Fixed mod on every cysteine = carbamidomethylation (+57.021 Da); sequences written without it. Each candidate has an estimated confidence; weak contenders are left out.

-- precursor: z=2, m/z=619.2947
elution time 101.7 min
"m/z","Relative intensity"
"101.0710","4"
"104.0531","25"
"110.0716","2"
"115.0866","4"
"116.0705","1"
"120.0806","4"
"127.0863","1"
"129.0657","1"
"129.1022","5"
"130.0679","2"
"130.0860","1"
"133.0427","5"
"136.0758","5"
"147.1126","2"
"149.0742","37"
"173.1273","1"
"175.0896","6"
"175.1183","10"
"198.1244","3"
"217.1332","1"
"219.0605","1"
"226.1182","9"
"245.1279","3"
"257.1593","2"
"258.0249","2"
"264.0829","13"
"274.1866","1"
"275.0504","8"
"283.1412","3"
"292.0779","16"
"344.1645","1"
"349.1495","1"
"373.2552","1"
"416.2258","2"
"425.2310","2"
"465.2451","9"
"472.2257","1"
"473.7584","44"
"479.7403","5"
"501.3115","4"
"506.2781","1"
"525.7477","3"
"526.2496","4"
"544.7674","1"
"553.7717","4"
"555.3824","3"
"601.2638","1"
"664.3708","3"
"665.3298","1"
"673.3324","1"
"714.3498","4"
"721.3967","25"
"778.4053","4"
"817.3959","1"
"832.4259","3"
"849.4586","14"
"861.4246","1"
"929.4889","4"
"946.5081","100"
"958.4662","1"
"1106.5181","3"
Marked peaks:
ion	m/z
y1	175.12
y2	274.19
y3	373.26
y4	501.31
y5	664.37
y6	721.40
y7	849.46
y7^2	425.23
y8	946.51
y8^2	473.76
y9^2	553.77
b2	292.08
y2-NH3	257.16
y7-NH3	832.43
y8-NH3	929.49
y8-NH3^2	465.25
a2	264.08
int(PQ-CO)	198.12
int(PQ)	226.12
int(PQG)	283.14
int(QGY)	349.15
int(PQGYQV)	673.33
immonium Q	101.07
immonium M	104.05
immonium C(cam)	133.04
immonium Y	136.08
Best hit: MCPQGYQVVR - 99%
Modified residues: only the fixed ones
Formula: C52H84N16O15S2
Monoisotopic mass: 1236.5743 Da
Precursor error: +0.4 ppm
Intensity explained: 72%
Measured neutral mass: 1236.575 Da

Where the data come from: Sampled organism(s): Homo sapiens. Tandem mass spectra were obtained by HCD.